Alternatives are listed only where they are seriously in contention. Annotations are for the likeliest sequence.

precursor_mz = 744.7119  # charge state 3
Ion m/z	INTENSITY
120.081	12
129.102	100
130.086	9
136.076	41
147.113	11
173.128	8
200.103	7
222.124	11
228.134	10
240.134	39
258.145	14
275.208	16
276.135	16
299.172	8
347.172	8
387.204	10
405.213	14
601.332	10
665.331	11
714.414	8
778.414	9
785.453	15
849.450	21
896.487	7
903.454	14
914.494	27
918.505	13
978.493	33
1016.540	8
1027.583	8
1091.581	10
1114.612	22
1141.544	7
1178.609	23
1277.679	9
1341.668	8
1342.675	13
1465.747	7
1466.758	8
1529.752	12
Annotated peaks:
* 147.113 = y1 +K
* 275.208 = y2 +K
* 665.331 = y5 +M[Oxidation]QD
* 778.414 = y6 +L
* 849.450 = y7 +A
* 978.493 = y8 +E
* 1091.581 = y9 +I
* 1178.609 = y10 +S
* 1341.668 = y11 +Y
* 1529.752 = y13 +ST
* 258.145 = b2 +EK
* 405.213 = b3 +F
* 1141.544 = b11
* 129.102 = y1-H2O
* 130.086 = y1-NH3
* 601.332 = y5-CH4SO
* 714.414 = y6-CH4SO
* 785.453 = y7-CH4SO
* 914.494 = y8-CH4SO
* 1027.583 = y9-CH4SO
* 1114.612 = y10-CH4SO
* 1277.679 = y11-CH4SO
* 1465.747 = y13-CH4SO
* 240.134 = b2-H2O
* 387.204 = b3-H2O
* 200.103 = internal AGA
* 228.134 = internal GAV
* 276.135 = internal FAG
* 299.172 = internal AGAV
* 347.172 = internal FAGA
* 120.081 = F immonium
* 136.076 = Y immonium
* 1466.758 = y13-CH4SO M+1
Matches: {"EKFAGAVSTYSIEALM[Oxidation]QDKK": "99%"}
Modifications: oxidation on M16; Elemental formula: C98H158N24O33S; Calculated mass: 2231.1144 Da; Measured neutral mass: 2231.114 Da; Residues whose order the peaks leave open: E1-K2, A4-V7, S8-T9, M16-D18

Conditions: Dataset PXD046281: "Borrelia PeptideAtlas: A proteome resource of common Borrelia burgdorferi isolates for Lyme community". The sample under study is from Borreliella burgdorferi. Sample details: run type: fraction series; strain: B31-5A4; extract: total proteome, high pH reversed-phase fractionation; fraction: fraction 8.